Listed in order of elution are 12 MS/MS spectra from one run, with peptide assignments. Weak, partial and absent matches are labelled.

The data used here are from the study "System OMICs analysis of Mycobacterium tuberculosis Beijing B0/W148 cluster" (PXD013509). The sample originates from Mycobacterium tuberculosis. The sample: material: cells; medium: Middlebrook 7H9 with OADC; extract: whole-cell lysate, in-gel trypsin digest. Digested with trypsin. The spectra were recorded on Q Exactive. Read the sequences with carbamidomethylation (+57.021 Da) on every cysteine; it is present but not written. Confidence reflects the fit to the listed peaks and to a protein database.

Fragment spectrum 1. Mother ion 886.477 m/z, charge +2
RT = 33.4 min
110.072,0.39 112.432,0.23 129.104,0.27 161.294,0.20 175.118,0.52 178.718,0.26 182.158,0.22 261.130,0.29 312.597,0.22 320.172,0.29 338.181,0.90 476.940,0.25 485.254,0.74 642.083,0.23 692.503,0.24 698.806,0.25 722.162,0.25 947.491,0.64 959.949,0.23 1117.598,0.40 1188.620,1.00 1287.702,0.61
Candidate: VTHFVAGIGTGGTITGAGR 90%
Molecular formula: C77H126N24O24
Theoretical neutral mass: 1770.9377 Da
Backbone bonds with an ion: 6 of 18
Residues the ladder does not order: V1-H3, G7-I8, G9-G18
Assigned peaks:
110.072,0.39 [Imm-H] 112.432,0.23 [unknown] 129.104,0.27 [unknown] 161.294,0.20 [unknown] 175.118,0.52 [y1] 178.718,0.26 [unknown] 182.158,0.22 [unknown] 261.130,0.29 [unknown] 312.597,0.22 [unknown] 320.172,0.29 [b3-H2O] 338.181,0.90 [b3] 476.940,0.25 [unknown] 485.254,0.74 [b4] 642.083,0.23 [unknown] 692.503,0.24 [unknown] 698.806,0.25 [unknown] 722.162,0.25 [unknown] 947.491,0.64 [y11] 959.949,0.23 [unknown] 1117.598,0.40 [y13] 1188.620,1.00 [y14] 1287.702,0.61 [y15]

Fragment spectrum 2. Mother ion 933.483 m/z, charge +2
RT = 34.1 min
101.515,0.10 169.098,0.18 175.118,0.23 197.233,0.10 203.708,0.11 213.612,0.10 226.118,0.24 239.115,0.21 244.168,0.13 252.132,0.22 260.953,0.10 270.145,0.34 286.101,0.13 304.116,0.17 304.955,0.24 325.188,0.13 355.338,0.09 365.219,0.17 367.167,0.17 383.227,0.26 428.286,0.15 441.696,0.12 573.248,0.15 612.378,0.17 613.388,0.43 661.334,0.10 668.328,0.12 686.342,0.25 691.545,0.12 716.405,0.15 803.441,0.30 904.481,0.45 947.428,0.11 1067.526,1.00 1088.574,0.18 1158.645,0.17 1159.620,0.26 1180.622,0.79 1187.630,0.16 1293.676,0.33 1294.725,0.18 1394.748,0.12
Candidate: STDPATLIYTSGTTGRPK 90%
Molecular formula: C80H132N22O29
Theoretical neutral mass: 1864.9531 Da
Backbone bonds with an ion: 8 of 17
Residues the ladder does not order: S1-D3, P4-A5, I8-Y9, G12-R16, P17-K18
Assigned peaks:
101.515,0.10 [unknown] 169.098,0.18 [unknown] 175.118,0.23 [unknown] 197.233,0.10 [unknown] 203.708,0.11 [unknown] 213.612,0.10 [unknown] 226.118,0.24 [unknown] 239.115,0.21 [unknown] 244.168,0.13 [y2] 252.132,0.22 [internal PAT-H2O] 260.953,0.10 [unknown] 270.145,0.34 [internal PAT] 286.101,0.13 [b3-H2O] 304.116,0.17 [b3] 304.955,0.24 [unknown] 325.188,0.13 [unknown] 355.338,0.09 [unknown] 365.219,0.17 [unknown] 367.167,0.17 [unknown] 383.227,0.26 [internal PATL] 428.286,0.15 [unknown] 441.696,0.12 [unknown] 573.248,0.15 [b6] 612.378,0.17 [unknown] 613.388,0.43 [unknown] 661.334,0.10 [unknown] 668.328,0.12 [b7-H2O] 686.342,0.25 [b7] 691.545,0.12 [unknown] 716.405,0.15 [y7] 803.441,0.30 [y8] 904.481,0.45 [y9] 947.428,0.11 [unknown] 1067.526,1.00 [unknown] 1088.574,0.18 [unknown] 1158.645,0.17 [unknown] 1159.620,0.26 [unknown] 1180.622,0.79 [y11] 1187.630,0.16 [unknown] 1293.676,0.33 [unknown] 1294.725,0.18 [unknown] 1394.748,0.12 [y13]

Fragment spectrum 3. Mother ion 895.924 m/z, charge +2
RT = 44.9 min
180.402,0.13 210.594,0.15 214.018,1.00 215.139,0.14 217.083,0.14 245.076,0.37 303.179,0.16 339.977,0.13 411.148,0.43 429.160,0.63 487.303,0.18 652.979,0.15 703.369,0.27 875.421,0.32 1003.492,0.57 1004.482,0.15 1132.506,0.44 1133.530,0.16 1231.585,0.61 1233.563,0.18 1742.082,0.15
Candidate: DETTIVEGAGDTDAIAGR 90%
Molecular formula: C72H119N21O32
Theoretical neutral mass: 1789.8330 Da
Backbone bonds with an ion: 8 of 17
Residues the ladder does not order: D1-E2, T3-I5, G8-A9, G10-D11, T12-D13, A14-I15, A16-R18
Assigned peaks:
180.402,0.13 [unknown] 210.594,0.15 [unknown] 214.018,1.00 [unknown] 215.139,0.14 [internal TI] 217.083,0.14 [a2] 245.076,0.37 [b2] 303.179,0.16 [y3] 339.977,0.13 [unknown] 411.148,0.43 [unknown] 429.160,0.63 [b4-H2O] 487.303,0.18 [y5] 652.979,0.15 [unknown] 703.369,0.27 [y7] 875.421,0.32 [y9] 1003.492,0.57 [y11] 1004.482,0.15 [unknown] 1132.506,0.44 [y12] 1133.530,0.16 [unknown] 1231.585,0.61 [y13] 1233.563,0.18 [unknown] 1742.082,0.15 [unknown]

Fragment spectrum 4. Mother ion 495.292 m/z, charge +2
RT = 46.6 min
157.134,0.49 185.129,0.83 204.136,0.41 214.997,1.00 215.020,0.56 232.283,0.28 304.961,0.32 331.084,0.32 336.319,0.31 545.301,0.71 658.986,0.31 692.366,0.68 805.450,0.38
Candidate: IALFGGAGVGK 90%
Molecular formula: C46H76N12O12
Theoretical neutral mass: 988.5706 Da
Backbone bonds with an ion: 4 of 10
Residues the ladder does not order: I1-A2, G5-V9, G10-K11
Assigned peaks:
157.134,0.49 [a2] 185.129,0.83 [b2] 204.136,0.41 [y2] 214.997,1.00 [unknown] 215.020,0.56 [unknown] 232.283,0.28 [unknown] 304.961,0.32 [unknown] 331.084,0.32 [unknown] 336.319,0.31 [unknown] 545.301,0.71 [y7] 658.986,0.31 [unknown] 692.366,0.68 [y8] 805.450,0.38 [y9]

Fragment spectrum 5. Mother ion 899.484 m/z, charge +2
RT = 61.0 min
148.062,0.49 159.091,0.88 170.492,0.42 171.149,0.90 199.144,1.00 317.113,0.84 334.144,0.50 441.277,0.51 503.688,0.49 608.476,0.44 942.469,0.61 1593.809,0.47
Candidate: VVLDITSKPPATIEWE 90%
Molecular formula: C83H132N18O26
Theoretical neutral mass: 1796.9560 Da
Backbone bonds with an ion: 4 of 15
Residues the ladder does not order: L3-K8, P9-E14
Assigned peaks:
148.062,0.49 [y1] 159.091,0.88 [Imm-W] 170.492,0.42 [unknown] 171.149,0.90 [a2] 199.144,1.00 [b2] 317.113,0.84 [unknown] 334.144,0.50 [y2] 441.277,0.51 [unknown] 503.688,0.49 [unknown] 608.476,0.44 [unknown] 942.469,0.61 [y8] 1593.809,0.47 [unknown]

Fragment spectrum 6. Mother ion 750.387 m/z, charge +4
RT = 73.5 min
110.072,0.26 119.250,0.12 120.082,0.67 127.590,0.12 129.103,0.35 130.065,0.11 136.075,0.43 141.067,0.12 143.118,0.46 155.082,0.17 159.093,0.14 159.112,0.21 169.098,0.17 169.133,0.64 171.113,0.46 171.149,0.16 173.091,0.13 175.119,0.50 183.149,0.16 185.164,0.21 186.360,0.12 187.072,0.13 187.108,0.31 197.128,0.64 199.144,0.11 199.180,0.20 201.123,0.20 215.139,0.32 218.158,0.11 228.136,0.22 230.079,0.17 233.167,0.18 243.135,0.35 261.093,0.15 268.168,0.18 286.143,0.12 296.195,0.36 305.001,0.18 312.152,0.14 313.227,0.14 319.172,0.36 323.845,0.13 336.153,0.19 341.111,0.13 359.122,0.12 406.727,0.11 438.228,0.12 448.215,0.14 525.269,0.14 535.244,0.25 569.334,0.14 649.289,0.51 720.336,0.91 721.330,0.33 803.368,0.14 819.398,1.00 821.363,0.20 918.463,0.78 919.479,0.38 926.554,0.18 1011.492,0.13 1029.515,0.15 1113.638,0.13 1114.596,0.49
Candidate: AVGIDLGTTNSVVSVLEGGDPVVVANSEGSR 90%
Molecular formula: C126H212N36O48
Theoretical neutral mass: 2997.5255 Da
Backbone bonds with an ion: 13 of 30
Residues the ladder does not order: A1-V2, I4-L6, G7-S11, V12-D20, P21-V22, G29-S30
Assigned peaks:
110.072,0.26 [unknown] 119.250,0.12 [unknown] 120.082,0.67 [unknown] 127.590,0.12 [unknown] 129.103,0.35 [unknown] 130.065,0.11 [unknown] 136.075,0.43 [unknown] 141.067,0.12 [unknown] 143.118,0.46 [a2] 155.082,0.17 [unknown] 159.093,0.14 [unknown] 159.112,0.21 [unknown] 169.098,0.17 [unknown] 169.133,0.64 [unknown] 171.113,0.46 [b2] 171.149,0.16 [unknown] 173.091,0.13 [unknown] 175.119,0.50 [y1] 183.149,0.16 [unknown] 185.164,0.21 [unknown] 186.360,0.12 [unknown] 187.072,0.13 [unknown] 187.108,0.31 [unknown] 197.128,0.64 [unknown] 199.144,0.11 [unknown] 199.180,0.20 [unknown] 201.123,0.20 [unknown] 215.139,0.32 [unknown] 218.158,0.11 [unknown] 228.136,0.22 [b3] 230.079,0.17 [internal GGD] 233.167,0.18 [unknown] 243.135,0.35 [unknown] 261.093,0.15 [unknown] 268.168,0.18 [unknown] 286.143,0.12 [unknown] 296.195,0.36 [internal PVV] 305.001,0.18 [unknown] 312.152,0.14 [unknown] 313.227,0.14 [unknown] 319.172,0.36 [y3] 323.845,0.13 [unknown] 336.153,0.19 [unknown] 341.111,0.13 [unknown] 359.122,0.12 [internal EGGD] 406.727,0.11 [unknown] 438.228,0.12 [b5-H2O] 448.215,0.14 [y4] 525.269,0.14 [unknown] 535.244,0.25 [y5] 569.334,0.14 [b6] 649.289,0.51 [y6] 720.336,0.91 [y7] 721.330,0.33 [unknown] 803.368,0.14 [unknown] 819.398,1.00 [y8] 821.363,0.20 [unknown] 918.463,0.78 [y9] 919.479,0.38 [unknown] 926.554,0.18 [unknown] 1011.492,0.13 [b11-H2O] 1029.515,0.15 [b11] 1113.638,0.13 [unknown] 1114.596,0.49 [y11]

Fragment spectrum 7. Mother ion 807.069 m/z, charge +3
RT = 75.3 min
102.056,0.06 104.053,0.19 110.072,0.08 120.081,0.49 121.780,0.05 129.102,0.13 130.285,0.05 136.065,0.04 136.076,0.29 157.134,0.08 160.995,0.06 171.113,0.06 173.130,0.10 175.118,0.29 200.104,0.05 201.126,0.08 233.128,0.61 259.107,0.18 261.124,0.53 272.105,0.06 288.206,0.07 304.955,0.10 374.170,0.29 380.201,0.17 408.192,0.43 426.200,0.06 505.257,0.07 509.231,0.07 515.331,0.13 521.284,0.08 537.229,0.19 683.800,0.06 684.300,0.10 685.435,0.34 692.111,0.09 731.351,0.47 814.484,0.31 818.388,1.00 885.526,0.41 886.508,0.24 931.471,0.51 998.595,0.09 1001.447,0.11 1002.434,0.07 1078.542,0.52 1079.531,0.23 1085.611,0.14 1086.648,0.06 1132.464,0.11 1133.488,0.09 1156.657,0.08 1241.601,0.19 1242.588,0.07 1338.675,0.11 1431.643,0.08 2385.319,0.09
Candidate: MVHNGIEYGMMASLAEGLNILR 90%
Molecular formula: C104H171N29O31S3
Theoretical neutral mass: 2418.1858 Da
Backbone bonds with an ion: 10 of 21
Residues the ladder does not order: M1-G9, G17-L18, N19-I20
Assigned peaks:
102.056,0.06 [unknown] 104.053,0.19 [Imm-M] 110.072,0.08 [Imm-H] 120.081,0.49 [unknown] 121.780,0.05 [unknown] 129.102,0.13 [unknown] 130.285,0.05 [unknown] 136.065,0.04 [unknown] 136.076,0.29 [Imm-Y] 157.134,0.08 [unknown] 160.995,0.06 [unknown] 171.113,0.06 [unknown] 173.130,0.10 [unknown] 175.118,0.29 [y1] 200.104,0.05 [unknown] 201.126,0.08 [unknown] 233.128,0.61 [unknown] 259.107,0.18 [unknown] 261.124,0.53 [unknown] 272.105,0.06 [unknown] 288.206,0.07 [y2] 304.955,0.10 [unknown] 374.170,0.29 [unknown] 380.201,0.17 [unknown] 408.192,0.43 [unknown] 426.200,0.06 [unknown] 505.257,0.07 [unknown] 509.231,0.07 [unknown] 515.331,0.13 [y4] 521.284,0.08 [unknown] 537.229,0.19 [unknown] 683.800,0.06 [unknown] 684.300,0.10 [unknown] 685.435,0.34 [y6] 692.111,0.09 [unknown] 731.351,0.47 [unknown] 814.484,0.31 [y7] 818.388,1.00 [unknown] 885.526,0.41 [y8] 886.508,0.24 [unknown] 931.471,0.51 [unknown] 998.595,0.09 [y9] 1001.447,0.11 [b9] 1002.434,0.07 [unknown] 1078.542,0.52 [unknown] 1079.531,0.23 [unknown] 1085.611,0.14 [y10] 1086.648,0.06 [unknown] 1132.464,0.11 [unknown] 1133.488,0.09 [unknown] 1156.657,0.08 [y11] 1241.601,0.19 [unknown] 1242.588,0.07 [unknown] 1338.675,0.11 [unknown] 1431.643,0.08 [unknown] 2385.319,0.09 [unknown]

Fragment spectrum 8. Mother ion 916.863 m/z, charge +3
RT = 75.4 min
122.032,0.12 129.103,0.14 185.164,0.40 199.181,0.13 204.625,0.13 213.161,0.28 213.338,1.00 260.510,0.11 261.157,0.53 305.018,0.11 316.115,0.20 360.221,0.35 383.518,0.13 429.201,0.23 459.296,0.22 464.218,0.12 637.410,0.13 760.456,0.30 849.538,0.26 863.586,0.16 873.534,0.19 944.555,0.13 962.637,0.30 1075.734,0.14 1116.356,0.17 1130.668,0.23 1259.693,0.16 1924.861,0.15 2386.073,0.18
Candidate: VIGAGKPLLIIAEDVEGEALSTLVVNK 90%
Molecular formula: C124H214N30O39
Theoretical neutral mass: 2747.5684 Da
Backbone bonds with an ion: 9 of 26
Residues the ladder does not order: V1-I2, G3-I10, A12-V15, E16-A19, S21-L23, N26-K27
Assigned peaks:
122.032,0.12 [unknown] 129.103,0.14 [y1-H2O] 185.164,0.40 [a2] 199.181,0.13 [unknown] 204.625,0.13 [unknown] 213.161,0.28 [b2] 213.338,1.00 [unknown] 260.510,0.11 [unknown] 261.157,0.53 [y2] 305.018,0.11 [unknown] 316.115,0.20 [internal AED] 360.221,0.35 [y3] 383.518,0.13 [unknown] 429.201,0.23 [internal IAED] 459.296,0.22 [y4] 464.218,0.12 [unknown] 637.410,0.13 [unknown] 760.456,0.30 [y7] 849.538,0.26 [unknown] 863.586,0.16 [unknown] 873.534,0.19 [y8] 944.555,0.13 [unknown] 962.637,0.30 [b10] 1075.734,0.14 [b11] 1116.356,0.17 [unknown] 1130.668,0.23 [unknown] 1259.693,0.16 [y12] 1924.861,0.15 [unknown] 2386.073,0.18 [unknown]

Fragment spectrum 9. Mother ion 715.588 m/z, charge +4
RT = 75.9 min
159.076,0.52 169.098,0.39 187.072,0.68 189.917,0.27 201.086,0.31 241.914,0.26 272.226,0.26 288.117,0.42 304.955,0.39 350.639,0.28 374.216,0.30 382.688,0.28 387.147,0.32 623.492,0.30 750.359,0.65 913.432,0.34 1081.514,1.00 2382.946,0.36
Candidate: DAEAYLGEDITDAVITTPAYFNDAQR 60%
Assigned peaks:
159.076,0.52 [a2] 169.098,0.39 [internal PA] 187.072,0.68 [b2] 189.917,0.27 [unknown] 201.086,0.31 [internal AE] 241.914,0.26 [unknown] 272.226,0.26 [unknown] 288.117,0.42 [a3] 304.955,0.39 [unknown] 350.639,0.28 [unknown] 374.216,0.30 [y3] 382.688,0.28 [unknown] 387.147,0.32 [b4] 623.492,0.30 [unknown] 750.359,0.65 [y6] 913.432,0.34 [y7] 1081.514,1.00 [y9] 2382.946,0.36 [unknown]

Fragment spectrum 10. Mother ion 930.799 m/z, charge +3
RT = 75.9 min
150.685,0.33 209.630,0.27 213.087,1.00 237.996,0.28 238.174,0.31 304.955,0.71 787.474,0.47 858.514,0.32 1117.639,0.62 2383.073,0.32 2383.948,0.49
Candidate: EGLSTGLGDEGGFAPDVAGTTAALDLISR 60%
Assigned peaks:
150.685,0.33 [unknown] 209.630,0.27 [unknown] 213.087,1.00 [unknown] 237.996,0.28 [unknown] 238.174,0.31 [unknown] 304.955,0.71 [unknown] 787.474,0.47 [y7] 858.514,0.32 [y8] 1117.639,0.62 [y11] 2383.073,0.32 [unknown] 2383.948,0.49 [unknown]

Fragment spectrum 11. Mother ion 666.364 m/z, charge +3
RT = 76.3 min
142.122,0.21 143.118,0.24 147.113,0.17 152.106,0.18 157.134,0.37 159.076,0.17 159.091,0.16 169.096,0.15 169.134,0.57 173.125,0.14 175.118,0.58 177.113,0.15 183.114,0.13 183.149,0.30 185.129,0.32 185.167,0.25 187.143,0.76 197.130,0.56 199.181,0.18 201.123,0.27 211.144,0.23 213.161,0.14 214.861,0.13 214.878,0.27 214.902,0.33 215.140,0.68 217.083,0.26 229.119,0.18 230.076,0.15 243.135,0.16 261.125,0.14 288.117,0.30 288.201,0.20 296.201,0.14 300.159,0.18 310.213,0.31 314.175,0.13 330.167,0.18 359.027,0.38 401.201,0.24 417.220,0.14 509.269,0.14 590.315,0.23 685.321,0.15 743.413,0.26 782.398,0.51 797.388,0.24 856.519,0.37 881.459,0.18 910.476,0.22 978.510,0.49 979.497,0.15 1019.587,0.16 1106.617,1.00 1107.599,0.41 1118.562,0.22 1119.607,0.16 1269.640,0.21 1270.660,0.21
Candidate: KLTIASEIYPVLCGSAFK 90%
Molecular formula: C92H149N21O26S
Theoretical neutral mass: 1996.0703 Da
Backbone bonds with an ion: 7 of 17
Residues the ladder does not order: K1-I8, L12-C13, G14-S15, A16-F17
Assigned peaks:
142.122,0.21 [unknown] 143.118,0.24 [unknown] 147.113,0.17 [y1] 152.106,0.18 [unknown] 157.134,0.37 [unknown] 159.076,0.17 [unknown] 159.091,0.16 [unknown] 169.096,0.15 [unknown] 169.134,0.57 [unknown] 173.125,0.14 [unknown] 175.118,0.58 [unknown] 177.113,0.15 [unknown] 183.114,0.13 [y3++] 183.149,0.30 [unknown] 185.129,0.32 [unknown] 185.167,0.25 [unknown] 187.143,0.76 [unknown] 197.130,0.56 [unknown] 199.181,0.18 [unknown] 201.123,0.27 [unknown] 211.144,0.23 [unknown] 213.161,0.14 [unknown] 214.861,0.13 [unknown] 214.878,0.27 [unknown] 214.902,0.33 [unknown] 215.140,0.68 [unknown] 217.083,0.26 [unknown] 229.119,0.18 [unknown] 230.076,0.15 [unknown] 243.135,0.16 [unknown] 261.125,0.14 [unknown] 288.117,0.30 [unknown] 288.201,0.20 [unknown] 296.201,0.14 [unknown] 300.159,0.18 [unknown] 310.213,0.31 [unknown] 314.175,0.13 [unknown] 330.167,0.18 [unknown] 359.027,0.38 [unknown] 401.201,0.24 [unknown] 417.220,0.14 [unknown] 509.269,0.14 [y5] 590.315,0.23 [unknown] 685.321,0.15 [unknown] 743.413,0.26 [unknown] 782.398,0.51 [y7] 797.388,0.24 [unknown] 856.519,0.37 [b8] 881.459,0.18 [y8] 910.476,0.22 [unknown] 978.510,0.49 [y9] 979.497,0.15 [unknown] 1019.587,0.16 [b9] 1106.617,1.00 [unknown] 1107.599,0.41 [unknown] 1118.562,0.22 [unknown] 1119.607,0.16 [unknown] 1269.640,0.21 [unknown] 1270.660,0.21 [unknown]

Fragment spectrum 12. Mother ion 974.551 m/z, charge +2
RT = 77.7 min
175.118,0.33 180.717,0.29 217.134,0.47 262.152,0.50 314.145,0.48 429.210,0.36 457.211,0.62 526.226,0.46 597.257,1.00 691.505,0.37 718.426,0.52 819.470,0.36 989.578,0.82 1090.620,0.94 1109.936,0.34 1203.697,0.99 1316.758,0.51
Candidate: QTPFSAIITGLTPFLVSR 90%
Molecular formula: C91H146N22O25
Theoretical neutral mass: 1947.0829 Da
Backbone bonds with an ion: 7 of 17
Residues the ladder does not order: Q1-I7, G10-L11, P13-V16
Assigned peaks:
175.118,0.33 [y1] 180.717,0.29 [unknown] 217.134,0.47 [unknown] 262.152,0.50 [y2] 314.145,0.48 [unknown] 429.210,0.36 [unknown] 457.211,0.62 [b4-NH3] 526.226,0.46 [unknown] 597.257,1.00 [unknown] 691.505,0.37 [unknown] 718.426,0.52 [y6] 819.470,0.36 [y7] 989.578,0.82 [y9] 1090.620,0.94 [y10] 1109.936,0.34 [unknown] 1203.697,0.99 [y11] 1316.758,0.51 [unknown]